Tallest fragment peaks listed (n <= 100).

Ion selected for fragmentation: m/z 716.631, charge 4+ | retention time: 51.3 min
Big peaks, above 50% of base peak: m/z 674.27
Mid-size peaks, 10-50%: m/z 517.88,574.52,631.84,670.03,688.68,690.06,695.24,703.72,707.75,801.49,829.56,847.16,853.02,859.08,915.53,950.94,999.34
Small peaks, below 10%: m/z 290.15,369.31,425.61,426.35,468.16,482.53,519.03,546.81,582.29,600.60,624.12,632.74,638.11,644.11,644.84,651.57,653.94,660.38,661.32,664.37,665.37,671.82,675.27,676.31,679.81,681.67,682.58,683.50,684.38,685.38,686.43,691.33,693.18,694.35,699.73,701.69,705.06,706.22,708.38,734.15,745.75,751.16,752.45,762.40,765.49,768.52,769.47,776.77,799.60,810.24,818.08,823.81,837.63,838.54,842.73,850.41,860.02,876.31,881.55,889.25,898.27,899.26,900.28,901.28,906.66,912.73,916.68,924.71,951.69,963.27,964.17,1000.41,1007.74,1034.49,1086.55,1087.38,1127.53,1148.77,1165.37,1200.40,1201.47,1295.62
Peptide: LGHASDRIIALDGDTKNSTFSEIFKK (very strong, 99%)
Theoretical neutral mass: 2862.4876 Da; Intensity explained: 28%; Backbone bonds with an ion: 10 of 25; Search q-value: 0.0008; From protein: Transketolase (TKT, P29401); Position in protein: 328-353; Taxon: Homo sapiens; Precursor neutral mass: 2862.495 Da; Order taken from the database: L1-H3, A4-I9, G13-K16, F20-S21, E22-K26
Assignments:
| m/z | ion |
|---|---|
| 853.02 | y23^3+ |
| 517.88 | b10^2+ |
| 703.72 | y19-18^3+ |
| 574.52 | b11^2+ |
| 859.08 | y15^2+ |
| 631.84 | b12^2+ |
| 915.53 | y16^2+ |
| 801.49 | y14^2+ |
| 999.34 | y8 |
| 950.94 | y17^2+ |
| 482.53 | b9^2+ |
| 898.27 | y7 |
| 664.37 | y5 |
| 1200.40 | y10 |
| 963.27 | b9 |
| 1201.47 | y10 isotope |
| 1000.41 | y8 isotope |
| 1086.55 | y9 |
| 1087.38 | y9 isotope |
| 1034.49 | b10 |

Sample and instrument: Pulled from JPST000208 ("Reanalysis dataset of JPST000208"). The biological source of the sample is Homo sapiens. Sample details: material: cultured cells; health: colorectal cancer; mixed cell lines: SW480 (non-metastatic) and SW620 (metastatic). Cleaved with trypsin. Measured on LTQ Orbitrap Velos. Low-resolution MS/MS; allow 0.5 m/z on fragment masses.